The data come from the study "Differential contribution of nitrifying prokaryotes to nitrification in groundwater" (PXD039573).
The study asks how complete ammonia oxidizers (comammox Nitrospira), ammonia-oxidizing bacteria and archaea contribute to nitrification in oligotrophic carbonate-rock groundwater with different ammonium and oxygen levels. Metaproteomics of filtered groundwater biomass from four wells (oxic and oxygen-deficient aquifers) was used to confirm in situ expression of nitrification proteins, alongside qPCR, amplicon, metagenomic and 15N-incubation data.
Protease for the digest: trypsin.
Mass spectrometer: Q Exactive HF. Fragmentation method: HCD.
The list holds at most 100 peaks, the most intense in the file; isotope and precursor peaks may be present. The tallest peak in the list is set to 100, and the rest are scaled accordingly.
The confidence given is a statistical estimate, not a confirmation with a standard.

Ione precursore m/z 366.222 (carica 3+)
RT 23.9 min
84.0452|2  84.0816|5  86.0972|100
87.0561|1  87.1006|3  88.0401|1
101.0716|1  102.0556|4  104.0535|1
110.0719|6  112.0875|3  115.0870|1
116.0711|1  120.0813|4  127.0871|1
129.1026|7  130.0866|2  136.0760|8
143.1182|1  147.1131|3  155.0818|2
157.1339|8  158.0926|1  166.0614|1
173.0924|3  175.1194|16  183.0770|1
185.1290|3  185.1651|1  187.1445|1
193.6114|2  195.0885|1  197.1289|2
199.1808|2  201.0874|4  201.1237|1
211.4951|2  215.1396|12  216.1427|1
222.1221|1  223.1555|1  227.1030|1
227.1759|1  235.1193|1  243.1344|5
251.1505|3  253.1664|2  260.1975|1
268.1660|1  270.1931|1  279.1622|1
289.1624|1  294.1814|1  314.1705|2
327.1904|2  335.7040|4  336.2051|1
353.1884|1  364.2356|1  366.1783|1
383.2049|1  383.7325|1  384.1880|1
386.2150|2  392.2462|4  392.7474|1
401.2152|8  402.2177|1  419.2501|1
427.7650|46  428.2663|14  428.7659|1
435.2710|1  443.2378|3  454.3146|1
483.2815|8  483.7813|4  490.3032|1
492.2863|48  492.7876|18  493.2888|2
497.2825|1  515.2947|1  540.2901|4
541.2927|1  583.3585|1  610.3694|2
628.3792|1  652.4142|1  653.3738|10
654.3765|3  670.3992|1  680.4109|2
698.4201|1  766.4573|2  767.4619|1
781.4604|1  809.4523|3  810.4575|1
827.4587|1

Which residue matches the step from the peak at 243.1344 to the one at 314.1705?
Delta = 71.0361; match: alanine (A) (residue mass 71.0371).

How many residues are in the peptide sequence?
Length: 9 residues.

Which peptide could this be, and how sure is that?
IEAIIRPER
Confidence: 0.99
Also possible: none in contention

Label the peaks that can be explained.
86.0972 L/I immonium, 492.2863 y8++, 427.7650 y7++, 492.7876 y8++ 13C, 175.1194 y1, 428.2663 y7++ 13C, 215.1396 a2, 653.3738 y5-NH3, 157.1339 AI-CO internal, 401.2152 y3, 483.2815 y8-H2O++, 243.1344 b2, 540.2901 y4-NH3, 392.2462 y6++, 102.0556 E immonium, 201.0874 EA internal, 483.7813 y8-H2O++ 13C, 335.7040 y5++, 112.0875 R-NH3 immonium, 87.1006 L/I immonium 13C, 185.1290 AI internal, 654.3765 y5-NH3 13C, 173.0924 EA-CO internal, 199.1808 II-CO internal, 84.0452 E-H2O immonium, 493.2888 y8++ 13C2, 766.4573 y6-NH3, 314.1705 b3, 327.1904 y5-NH3++, 158.0926 y1-NH3, 392.7474 y6++ 13C, 384.1880 y3-NH3, 183.0770 EA-H2O internal, 279.1622 y4++, 428.7659 y7++ 13C2, 402.2177 y3 13C, 383.7325 y6-NH3++, 383.2049 y3-H2O, 454.3146 AIIR internal, 216.1427 a2 13C, 227.1030 PE internal, 419.2501 y7-NH3++, 541.2927 y4-NH3 13C, 670.3992 y5, 270.1931 IR internal, 336.2051 y5++ 13C, 767.4619 y6-NH3 13C, 227.1759 II internal

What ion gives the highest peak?
The ion L/I immonium accounts for m/z 86.0972: the immonium ion of leucine or isoleucine.

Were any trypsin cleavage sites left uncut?
Missed sites: 0.

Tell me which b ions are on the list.
b2 and b3.